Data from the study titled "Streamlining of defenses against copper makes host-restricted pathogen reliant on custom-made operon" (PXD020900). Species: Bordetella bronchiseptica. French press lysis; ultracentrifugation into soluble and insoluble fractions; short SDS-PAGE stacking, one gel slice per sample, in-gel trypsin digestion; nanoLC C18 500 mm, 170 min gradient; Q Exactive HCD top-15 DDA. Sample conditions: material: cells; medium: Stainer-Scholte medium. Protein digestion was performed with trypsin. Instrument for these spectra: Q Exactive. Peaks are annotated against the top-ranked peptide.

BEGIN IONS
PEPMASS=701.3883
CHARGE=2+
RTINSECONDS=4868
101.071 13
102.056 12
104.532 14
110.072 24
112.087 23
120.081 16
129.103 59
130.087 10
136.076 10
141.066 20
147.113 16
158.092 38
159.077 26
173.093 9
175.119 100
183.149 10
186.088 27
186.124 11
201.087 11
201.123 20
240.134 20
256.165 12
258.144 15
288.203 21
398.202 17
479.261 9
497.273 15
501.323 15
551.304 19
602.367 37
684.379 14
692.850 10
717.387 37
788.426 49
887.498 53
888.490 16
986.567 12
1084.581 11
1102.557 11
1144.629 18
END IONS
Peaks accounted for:
m/z 175.119: y1
m/z 288.203: y2
m/z 602.367: y5
m/z 717.387: y6
m/z 788.426: y7
m/z 887.498: y8
m/z 986.567: y9
m/z 1144.629: y11
m/z 159.077: b2
m/z 258.144: b3
m/z 158.092: y1-NH3
m/z 141.066: b2-H2O
m/z 240.134: b3-H2O
m/z 398.202: b5-H2O
m/z 497.273: b6-H2O
m/z 186.124: int. GK
m/z 201.123: int. TV
m/z 102.056: imm E
m/z 112.087: imm R-NH3
Putative peptide: TGVGTVVADGKEIR
Probability: 99%
Modified residues: none | Formula: C59H104N18O21 | Theoretical neutral mass: 1400.7623 Da | Precursor error: -0.2 ppm | Share of listed intensity explained: 62% | Backbone bonds with an ion: 9 of 13 | Taxon: Bordetella bronchiseptica | Precursor neutral mass: 1400.762 Da | Residues whose order the peaks leave open: T1-G2, G4-T5, G10-E12